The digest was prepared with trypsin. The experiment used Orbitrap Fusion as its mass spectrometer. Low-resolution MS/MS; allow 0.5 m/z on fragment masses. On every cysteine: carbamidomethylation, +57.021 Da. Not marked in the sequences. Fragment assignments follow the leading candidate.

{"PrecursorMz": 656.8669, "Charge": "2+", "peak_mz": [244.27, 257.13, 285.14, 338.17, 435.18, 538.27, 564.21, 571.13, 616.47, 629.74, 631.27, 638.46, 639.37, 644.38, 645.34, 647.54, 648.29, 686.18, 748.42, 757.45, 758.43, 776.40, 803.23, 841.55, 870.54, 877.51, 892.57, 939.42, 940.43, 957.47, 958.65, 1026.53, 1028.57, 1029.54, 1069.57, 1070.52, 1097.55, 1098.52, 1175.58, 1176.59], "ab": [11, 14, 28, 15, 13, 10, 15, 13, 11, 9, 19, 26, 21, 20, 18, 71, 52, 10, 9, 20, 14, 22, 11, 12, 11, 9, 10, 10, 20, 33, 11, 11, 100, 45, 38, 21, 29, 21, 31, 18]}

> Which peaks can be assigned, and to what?
y2 +PK = 244.27; y7 = 757.45; y8 +I = 870.54; y9 +S = 957.47; y10 +A = 1028.57; y11 +F = 1175.58; b2 +HF = 285.14; b8 = 841.55; b9 +V = 940.43; b10 +E = 1069.57; b3-18 = 338.17; b5-18 = 538.27; a2 = 257.13; precursor-18^2 = 647.54; y9 M+1 = 958.65; y10 M+1 = 1029.54; b10 M+1 = 1070.52; y11 M+1 = 1176.59

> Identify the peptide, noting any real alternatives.
HFASIATIVEPK [secure]

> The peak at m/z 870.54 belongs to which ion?
The annotation at m/z 870.54 is y8, which stands for the last 8 residues (IATIVEPK), charge 1+.

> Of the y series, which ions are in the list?
y2, y7, y8, y9, y10 and y11.

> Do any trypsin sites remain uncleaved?
No missed sites.

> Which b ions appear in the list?
b2, b8, b9 and b10.